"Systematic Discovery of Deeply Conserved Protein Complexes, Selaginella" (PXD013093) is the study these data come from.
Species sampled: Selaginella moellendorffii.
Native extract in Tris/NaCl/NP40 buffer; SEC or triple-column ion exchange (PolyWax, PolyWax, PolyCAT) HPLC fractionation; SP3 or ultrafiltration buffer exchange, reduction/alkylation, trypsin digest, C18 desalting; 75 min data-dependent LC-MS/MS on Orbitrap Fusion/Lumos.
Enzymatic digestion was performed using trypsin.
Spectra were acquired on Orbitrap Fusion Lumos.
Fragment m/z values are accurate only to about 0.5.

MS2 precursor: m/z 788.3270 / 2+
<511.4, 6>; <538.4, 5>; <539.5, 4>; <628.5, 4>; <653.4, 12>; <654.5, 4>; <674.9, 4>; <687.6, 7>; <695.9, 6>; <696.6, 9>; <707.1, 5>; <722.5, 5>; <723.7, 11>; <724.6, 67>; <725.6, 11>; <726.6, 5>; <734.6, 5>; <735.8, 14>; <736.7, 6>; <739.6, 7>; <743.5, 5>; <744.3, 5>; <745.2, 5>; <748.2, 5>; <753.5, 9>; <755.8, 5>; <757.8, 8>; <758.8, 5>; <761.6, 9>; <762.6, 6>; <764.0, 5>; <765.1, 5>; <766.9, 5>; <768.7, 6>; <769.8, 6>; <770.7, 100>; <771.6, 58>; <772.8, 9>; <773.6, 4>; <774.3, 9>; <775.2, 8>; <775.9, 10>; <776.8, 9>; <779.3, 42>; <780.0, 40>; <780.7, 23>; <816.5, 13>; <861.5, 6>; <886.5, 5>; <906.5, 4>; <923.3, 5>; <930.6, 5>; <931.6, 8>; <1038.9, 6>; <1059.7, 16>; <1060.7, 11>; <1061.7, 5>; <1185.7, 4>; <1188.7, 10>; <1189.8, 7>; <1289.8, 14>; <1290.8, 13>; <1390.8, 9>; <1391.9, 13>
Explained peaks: 538.4 -> y4, 653.4 -> y5 +D, 816.5 -> y6 +Y, 930.6 -> y7 +N, 1059.7 -> y8 +E, 1188.7 -> y9 +E, 1289.8 -> y10 +T, 1390.8 -> y11 +T, 1185.7 -> b10, 628.5 -> b6-H2O, 743.5 -> b7-NH3, 906.5 -> b8-NH3, 779.3 -> p-H2O 2+, 654.5 -> y5 M+1, 1060.7 -> y8 M+1, 1189.8 -> y9 M+1, 1290.8 -> y10 M+1
Top hit: GQTTEENYDFEDK (prob. 0.99)
Modifications: none
Chemical formula: C66H94N16O29
Mass error: +1.4 ppm
Backbone bonds with an ion: 9 of 12
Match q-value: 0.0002
Neutral mass: 1574.639 Da
Stretches of unproven order: G1-Q2, E11-K13